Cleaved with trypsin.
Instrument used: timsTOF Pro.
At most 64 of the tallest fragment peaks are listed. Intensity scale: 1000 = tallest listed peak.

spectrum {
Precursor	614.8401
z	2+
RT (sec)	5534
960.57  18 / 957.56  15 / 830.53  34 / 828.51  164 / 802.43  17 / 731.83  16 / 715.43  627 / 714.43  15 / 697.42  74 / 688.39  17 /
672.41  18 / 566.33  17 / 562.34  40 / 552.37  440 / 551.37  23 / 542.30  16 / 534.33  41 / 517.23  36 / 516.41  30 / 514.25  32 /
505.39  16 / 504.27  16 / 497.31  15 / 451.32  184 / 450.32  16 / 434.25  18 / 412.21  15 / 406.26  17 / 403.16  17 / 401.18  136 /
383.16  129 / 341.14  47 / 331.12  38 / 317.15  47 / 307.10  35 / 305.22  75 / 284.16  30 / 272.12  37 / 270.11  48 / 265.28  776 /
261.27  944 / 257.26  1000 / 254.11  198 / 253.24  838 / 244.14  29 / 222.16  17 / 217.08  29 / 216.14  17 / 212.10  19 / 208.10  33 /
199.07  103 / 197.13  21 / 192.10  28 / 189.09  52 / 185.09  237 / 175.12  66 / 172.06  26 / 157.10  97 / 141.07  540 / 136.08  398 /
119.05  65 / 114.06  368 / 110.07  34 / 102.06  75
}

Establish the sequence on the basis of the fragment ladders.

Precursor at m/z 614.8401 and 2+, hence neutral mass 1227.666 Da.

Reading the y ions from the C-terminus, with water plus a proton (19.018) as the start:
y1 451.32: +432.30 = K(+304.21)
y2 552.37: +101.05 = T
y3 715.43: +163.06 = Y
y4 828.51: +113.08 = L/I
y5 957.56: +129.05 = E
From the end of the y ladder to the whole peptide (MH+): 271.11 = perhaps D + R (order unknown)

b-ion series, N-terminus onward, starting at 1.007 (a proton):
b1 114.06: +113.05 = A with the terminal +42.01
b2 185.09: +71.03 = A
b3 272.12: +87.03 = S
b5 514.25: +242.13 = perhaps E + L/I (order unknown)
From the last b ion to the whole peptide (MH+, less water): 696.41 = a gap, left open

Matched to [Acetyl]-AASELYTK[TMTpro], 1227.667 Da calc. These steps cannot tell L from I.

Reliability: secure
Peaks accounted for:
mz,ion
715.43,y3
552.37,y2
136.08,imm(Y)
114.06,b1
185.09,b2
254.11,b3-H2O
451.32,y1
828.51,y4
383.16,b4-H2O
157.10,a2
102.06,imm(E)
697.42,y3-H2O
272.12,b3
514.25,b5
957.56,y5